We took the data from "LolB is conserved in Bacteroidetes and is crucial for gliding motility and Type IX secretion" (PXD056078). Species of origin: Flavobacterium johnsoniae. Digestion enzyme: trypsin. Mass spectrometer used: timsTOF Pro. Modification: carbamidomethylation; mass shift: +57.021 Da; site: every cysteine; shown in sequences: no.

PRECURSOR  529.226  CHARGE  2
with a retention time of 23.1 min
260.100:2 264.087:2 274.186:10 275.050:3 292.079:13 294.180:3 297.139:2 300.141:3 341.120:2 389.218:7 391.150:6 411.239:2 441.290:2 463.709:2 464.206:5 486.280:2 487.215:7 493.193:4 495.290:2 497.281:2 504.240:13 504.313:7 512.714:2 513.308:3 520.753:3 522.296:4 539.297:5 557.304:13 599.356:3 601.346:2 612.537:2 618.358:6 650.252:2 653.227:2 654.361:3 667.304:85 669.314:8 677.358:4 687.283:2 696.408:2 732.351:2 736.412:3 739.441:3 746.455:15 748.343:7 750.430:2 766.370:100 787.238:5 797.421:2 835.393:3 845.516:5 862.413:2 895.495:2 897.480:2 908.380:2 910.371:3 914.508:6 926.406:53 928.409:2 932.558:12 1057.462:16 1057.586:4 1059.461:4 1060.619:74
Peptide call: MCVYDDVR
Confidence in the match: high, 99%
PTMs: only the fixed ones
Chemical formula: C43H68N12O15S2
Calculated mass: 1056.4369 Da
Share of listed intensity explained: 52%
Cleavages seen: 6 of 7
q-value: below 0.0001
Observed mass: 1056.437 Da
Annotated peaks:
274.186,y2
389.218,y3
504.240,y4
667.304,y5
766.370,y6
926.406,y7
463.709,y7^2+
292.079,b2
391.150,b3
487.215,y4-NH3
908.380,y7-H2O
264.087,a2
493.193,VYDD internal